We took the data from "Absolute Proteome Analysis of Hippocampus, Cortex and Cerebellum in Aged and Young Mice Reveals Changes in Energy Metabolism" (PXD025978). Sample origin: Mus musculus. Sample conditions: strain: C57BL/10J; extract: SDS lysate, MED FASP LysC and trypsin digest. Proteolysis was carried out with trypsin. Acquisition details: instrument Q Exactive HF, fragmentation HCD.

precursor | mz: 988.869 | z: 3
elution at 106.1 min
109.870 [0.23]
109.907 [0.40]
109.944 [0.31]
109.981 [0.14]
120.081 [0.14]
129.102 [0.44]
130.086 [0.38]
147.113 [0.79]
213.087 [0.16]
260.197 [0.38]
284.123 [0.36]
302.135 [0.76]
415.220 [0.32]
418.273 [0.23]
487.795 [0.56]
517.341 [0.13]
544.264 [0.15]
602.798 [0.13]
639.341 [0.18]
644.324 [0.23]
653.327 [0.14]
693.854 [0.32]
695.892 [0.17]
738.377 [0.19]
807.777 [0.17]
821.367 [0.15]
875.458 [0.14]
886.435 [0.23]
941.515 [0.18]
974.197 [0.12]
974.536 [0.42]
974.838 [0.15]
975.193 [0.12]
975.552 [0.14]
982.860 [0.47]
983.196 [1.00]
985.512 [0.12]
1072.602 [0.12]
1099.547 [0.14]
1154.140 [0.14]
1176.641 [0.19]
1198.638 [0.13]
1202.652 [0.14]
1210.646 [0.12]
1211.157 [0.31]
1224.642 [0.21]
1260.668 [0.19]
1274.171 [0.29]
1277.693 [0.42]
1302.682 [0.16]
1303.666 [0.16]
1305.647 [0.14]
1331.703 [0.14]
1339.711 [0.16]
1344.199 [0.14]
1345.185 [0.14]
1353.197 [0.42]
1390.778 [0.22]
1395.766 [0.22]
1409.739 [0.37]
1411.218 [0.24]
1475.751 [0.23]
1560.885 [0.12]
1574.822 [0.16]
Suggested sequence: (ac)-TSALENYINRTVAVITSDGRMIVGTLK - 0.99
Formula: C128H218N36O42S
Share of listed intensity explained: 72%
Backbone bonds with an ion: 18 of 26
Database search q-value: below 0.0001
Source protein: U6 snRNA-associated Sm-like protein LSm8 (Lsm8, Q6ZWM4)
Residues: 2-28
Protein's organism: Mus musculus
Residues the ladder does not order: T1-A3, I8-R10, S17-D18, G19-I22
Peaks accounted for: 983.196 -> precursor-NH3^3, 147.113 -> y(1), 302.135 -> b(3), 487.795 -> y(9)^2, 982.860 -> precursor-H2O^3, 129.102 -> y(1)-H2O, 1353.197 -> b(25)^2, 1277.693 -> y(12), 130.086 -> y(1)-NH3, 260.197 -> y(2), 1409.739 -> b(26)^2, 284.123 -> b(3)-H2O, 415.220 -> b(4), 693.854 -> b(12)-H2O^2, 1211.157 -> y(22)^2, 1274.171 -> b(23)^2, 644.324 -> b(11)-H2O^2, 418.273 -> y(4), 1475.751 -> b(13), 1390.778 -> y(13), 1224.642 -> b(22)^2, 1260.668 -> y(12)-NH3, 1176.641 -> y(11), 738.377 -> b(13)^2, 639.341 -> y(12)^2, 695.892 -> y(13)^2, 213.087 -> b(2)-H2O, 1302.682 -> b(24)^2, 1574.822 -> b(14), 821.367 -> b(7), 544.264 -> b(5), 1305.647 -> b(11), 1154.140 -> y(21)^2, 1202.652 -> y(22)-NH3^2, 653.327 -> b(11)^2, 1344.199 -> b(25)-H2O^2, 602.798 -> b(10)^2, 517.341 -> y(5), 1560.885 -> y(15), 1072.602 -> y(20)^2
Likely co-fragmented peptide: RGTGGVDTAAVGGVFDVSNADRLGFSEVELVQMVVDGVK (4+), giving 886.435 -> b(10), 974.536 -> y(9), 985.512 -> b(11), 1099.547 -> b(13)